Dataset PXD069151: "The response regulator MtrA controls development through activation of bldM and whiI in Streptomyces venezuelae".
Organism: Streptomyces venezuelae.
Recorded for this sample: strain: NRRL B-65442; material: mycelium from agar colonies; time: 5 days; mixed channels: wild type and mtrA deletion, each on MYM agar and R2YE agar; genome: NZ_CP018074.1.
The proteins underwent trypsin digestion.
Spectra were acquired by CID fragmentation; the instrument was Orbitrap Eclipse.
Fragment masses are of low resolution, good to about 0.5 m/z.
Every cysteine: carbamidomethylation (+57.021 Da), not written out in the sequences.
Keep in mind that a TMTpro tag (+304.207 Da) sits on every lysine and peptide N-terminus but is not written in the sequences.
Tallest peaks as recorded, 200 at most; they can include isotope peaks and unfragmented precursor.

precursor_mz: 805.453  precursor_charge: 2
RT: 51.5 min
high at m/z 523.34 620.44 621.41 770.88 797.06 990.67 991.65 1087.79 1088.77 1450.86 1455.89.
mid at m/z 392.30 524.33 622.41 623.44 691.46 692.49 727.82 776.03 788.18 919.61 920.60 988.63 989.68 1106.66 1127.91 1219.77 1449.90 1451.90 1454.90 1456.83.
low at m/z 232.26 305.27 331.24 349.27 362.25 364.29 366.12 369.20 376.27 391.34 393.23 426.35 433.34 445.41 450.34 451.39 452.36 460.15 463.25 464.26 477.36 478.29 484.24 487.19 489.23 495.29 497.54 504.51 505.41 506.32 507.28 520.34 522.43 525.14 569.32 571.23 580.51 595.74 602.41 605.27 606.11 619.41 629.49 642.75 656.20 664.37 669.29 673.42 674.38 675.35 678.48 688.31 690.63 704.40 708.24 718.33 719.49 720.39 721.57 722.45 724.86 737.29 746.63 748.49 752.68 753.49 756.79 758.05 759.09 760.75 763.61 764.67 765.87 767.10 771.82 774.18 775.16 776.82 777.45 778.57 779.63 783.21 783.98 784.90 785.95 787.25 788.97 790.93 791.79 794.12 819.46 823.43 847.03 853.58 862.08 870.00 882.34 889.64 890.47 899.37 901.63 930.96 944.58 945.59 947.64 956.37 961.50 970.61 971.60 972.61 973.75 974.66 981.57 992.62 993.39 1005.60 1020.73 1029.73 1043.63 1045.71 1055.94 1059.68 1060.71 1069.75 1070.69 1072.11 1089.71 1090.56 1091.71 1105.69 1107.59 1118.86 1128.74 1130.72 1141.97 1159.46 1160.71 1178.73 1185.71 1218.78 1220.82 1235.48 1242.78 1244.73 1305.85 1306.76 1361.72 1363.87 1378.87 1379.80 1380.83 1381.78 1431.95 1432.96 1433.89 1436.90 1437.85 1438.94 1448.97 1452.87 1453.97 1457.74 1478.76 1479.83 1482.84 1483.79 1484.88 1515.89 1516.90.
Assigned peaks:
b1: 392.30
b1 M+1: 393.23
b2: 505.41
y5-NH3: 506.32
y5-NH3 M+1: 507.28
y5: 523.34
y5 M+1: 524.33
b3: 620.44
b3 M+1: 621.41
y6: 622.41
b4: 691.46
b4 M+1: 692.49
y9: 919.61
b7-H2O: 970.61
b7: 988.63
y10: 990.67
b8: 1087.79
y11: 1105.69
y12: 1218.78
b11: 1378.87
Rank 1: SLDAPTVVPGHGR
Confidence in the match: 0.99
PTMs: only the fixed ones
Theoretical neutral mass: 1608.8908 Da
Observed mass: 1608.891 Da
Order not fixed by the main ion series: P5-V7, P9-H11, G12-R13